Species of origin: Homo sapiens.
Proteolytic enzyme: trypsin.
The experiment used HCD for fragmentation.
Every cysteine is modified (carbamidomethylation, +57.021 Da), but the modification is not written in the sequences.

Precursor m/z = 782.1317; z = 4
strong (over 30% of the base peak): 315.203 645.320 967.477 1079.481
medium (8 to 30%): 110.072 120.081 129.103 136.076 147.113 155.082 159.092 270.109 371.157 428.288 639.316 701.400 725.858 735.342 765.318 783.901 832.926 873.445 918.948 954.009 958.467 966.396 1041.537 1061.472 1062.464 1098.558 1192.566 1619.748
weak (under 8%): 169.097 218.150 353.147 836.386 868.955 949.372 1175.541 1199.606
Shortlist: {"GGSPYNQFDIIPGDTLGGHTGPAGDSWLPAK": "near certain, 99%"}
Formula: C140H205N37O45; Theoretical neutral mass: 3124.4890 Da; Matched intensity: 86%; Species: Homo sapiens; Observed mass: 3124.498 Da
Explained peaks:
110.072,H immonium
120.081,F immonium
129.103,y1-H2O
136.076,Y immonium
147.113,y1
155.082,internal PG
159.092,W immonium
169.097,internal PA
218.150,y2
270.109,internal PGD
315.203,y3
371.157,internal PGDT
428.288,y4
645.320,y20^3
701.400,y6
725.858,y15^2
765.318,internal PYNQFD
832.926,y17^2
873.445,y8
918.948,y19^2
949.372,b9-NH3
958.467,y20-H2O^2
966.396,b9
967.477,y20^2
1041.537,y10
1061.472,b10-H2O
1079.481,b10
1098.558,y11
1175.541,b11-NH3
1192.566,b11
1199.606,y12